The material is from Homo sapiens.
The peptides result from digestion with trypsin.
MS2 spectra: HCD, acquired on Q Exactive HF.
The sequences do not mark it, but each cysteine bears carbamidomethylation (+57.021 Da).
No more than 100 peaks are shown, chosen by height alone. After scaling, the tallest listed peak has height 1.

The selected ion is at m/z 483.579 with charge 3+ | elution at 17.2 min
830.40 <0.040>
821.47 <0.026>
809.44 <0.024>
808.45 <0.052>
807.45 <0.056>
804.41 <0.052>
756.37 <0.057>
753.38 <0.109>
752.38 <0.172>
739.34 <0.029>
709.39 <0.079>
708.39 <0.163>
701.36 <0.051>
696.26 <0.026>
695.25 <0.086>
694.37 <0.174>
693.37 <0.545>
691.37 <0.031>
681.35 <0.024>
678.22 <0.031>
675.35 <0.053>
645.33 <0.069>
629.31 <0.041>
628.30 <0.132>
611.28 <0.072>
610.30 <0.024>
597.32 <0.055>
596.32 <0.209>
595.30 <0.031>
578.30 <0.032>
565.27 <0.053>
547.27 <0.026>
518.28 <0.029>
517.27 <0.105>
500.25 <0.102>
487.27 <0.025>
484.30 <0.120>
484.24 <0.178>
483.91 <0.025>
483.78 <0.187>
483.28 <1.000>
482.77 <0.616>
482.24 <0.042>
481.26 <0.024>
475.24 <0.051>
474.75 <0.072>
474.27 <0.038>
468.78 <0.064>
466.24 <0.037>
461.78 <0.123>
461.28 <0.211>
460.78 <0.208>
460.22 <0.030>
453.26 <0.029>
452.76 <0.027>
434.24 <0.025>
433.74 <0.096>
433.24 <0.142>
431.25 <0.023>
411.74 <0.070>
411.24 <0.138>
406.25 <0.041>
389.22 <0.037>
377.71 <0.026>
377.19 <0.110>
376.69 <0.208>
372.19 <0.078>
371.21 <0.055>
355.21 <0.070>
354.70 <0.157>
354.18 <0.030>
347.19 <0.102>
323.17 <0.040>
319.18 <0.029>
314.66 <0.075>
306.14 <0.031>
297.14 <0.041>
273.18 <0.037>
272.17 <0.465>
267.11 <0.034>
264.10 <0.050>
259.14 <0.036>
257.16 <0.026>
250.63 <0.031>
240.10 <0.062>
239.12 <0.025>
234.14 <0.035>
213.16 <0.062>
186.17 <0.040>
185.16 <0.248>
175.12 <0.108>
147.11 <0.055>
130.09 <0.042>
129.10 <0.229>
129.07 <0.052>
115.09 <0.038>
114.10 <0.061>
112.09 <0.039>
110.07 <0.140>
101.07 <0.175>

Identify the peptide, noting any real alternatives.
  KGADQQQPPQHSK - 99%

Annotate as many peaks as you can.
147.11 y1 +K
234.14 y2 +S
371.21 y3 +H
596.32 y5 +PQ
693.37 y6 +P
347.19 y6²⁺
257.16 b3 +KGA
372.19 b4 +D
500.25 b5 +Q
250.63 b5²⁺
628.30 b6 +Q
314.66 b6²⁺
756.37 b7 +Q
129.10 y1-H2O
130.09 y1-NH3
481.26 y4-H2O
578.30 y5-H2O
675.35 y6-H2O
804.41 y7-NH3
466.24 y8-H2O²⁺
354.18 b4-H2O
610.30 b6-H2O
611.28 b6-NH3
306.14 b6-NH3²⁺
739.34 b7-NH3
323.17 internal QPP
482.24 internal QQQP
547.27 internal PPQHS
101.07 immonium Q
110.07 immonium H
597.32 y5 M+1
629.31 b6 M+1
694.37 y6 M+1

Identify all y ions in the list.
y1, y2, y3, y5 and y6.

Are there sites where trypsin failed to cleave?
1 in total, after K1.

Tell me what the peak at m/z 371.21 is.
m/z: 371.21 | Ion: y3 | Description: the last 3 residues (HSK), charge 1+

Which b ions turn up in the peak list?
b3, b4, b5, b6 and b7.